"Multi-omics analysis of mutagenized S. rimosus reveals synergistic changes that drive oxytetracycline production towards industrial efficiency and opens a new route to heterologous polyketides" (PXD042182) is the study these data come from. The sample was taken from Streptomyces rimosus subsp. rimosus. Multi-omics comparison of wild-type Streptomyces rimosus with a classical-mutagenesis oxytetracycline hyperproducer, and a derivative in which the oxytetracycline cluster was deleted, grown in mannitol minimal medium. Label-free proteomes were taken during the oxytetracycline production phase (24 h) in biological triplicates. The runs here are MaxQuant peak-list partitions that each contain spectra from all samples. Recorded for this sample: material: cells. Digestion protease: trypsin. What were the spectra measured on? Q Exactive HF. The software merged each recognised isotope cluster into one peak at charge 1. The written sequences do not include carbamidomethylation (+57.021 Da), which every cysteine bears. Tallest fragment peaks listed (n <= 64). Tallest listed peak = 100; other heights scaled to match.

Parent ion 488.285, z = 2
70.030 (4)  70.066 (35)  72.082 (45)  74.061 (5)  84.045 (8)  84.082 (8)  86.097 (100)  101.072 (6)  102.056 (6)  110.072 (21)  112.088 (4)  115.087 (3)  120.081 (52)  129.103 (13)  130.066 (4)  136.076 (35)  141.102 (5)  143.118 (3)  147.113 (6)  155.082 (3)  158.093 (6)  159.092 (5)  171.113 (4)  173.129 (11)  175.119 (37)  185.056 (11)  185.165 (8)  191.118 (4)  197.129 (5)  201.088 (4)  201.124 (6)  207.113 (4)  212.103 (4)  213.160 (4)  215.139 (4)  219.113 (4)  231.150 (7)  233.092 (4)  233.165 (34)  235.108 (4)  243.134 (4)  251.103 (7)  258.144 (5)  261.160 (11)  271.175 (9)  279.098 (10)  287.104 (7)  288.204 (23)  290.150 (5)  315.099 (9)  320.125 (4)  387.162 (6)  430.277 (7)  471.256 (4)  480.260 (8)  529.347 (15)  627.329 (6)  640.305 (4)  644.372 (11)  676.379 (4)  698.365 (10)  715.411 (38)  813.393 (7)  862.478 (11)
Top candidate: LFADVLAAR
Estimated probability: 99%
PTMs: none
Chemical formula: C45H74N12O12
Bond coverage: 6 of 8
From protein: Exonuclease V subunit alpha (SRIMR7_33185, A0ABY3ZA34)
Location: 596-604
Measured neutral mass: 974.555 Da
Assignments: y1+ 175.119 | y4+ 430.277 | y5+ 529.347 | y6+ 644.372 | y7+ 715.411 | y8+ 862.478 | b2+ 261.160 | y1-NH3+ 158.093 | a2+ 233.165 | int. VL-CO 185.165 | int. FA-CO 191.118 | int. VL 213.160 | int. FA 219.113 | imm(V) 72.082 | imm(L/I) 86.097 | imm(R-NH3) 112.088 | imm(F) 120.081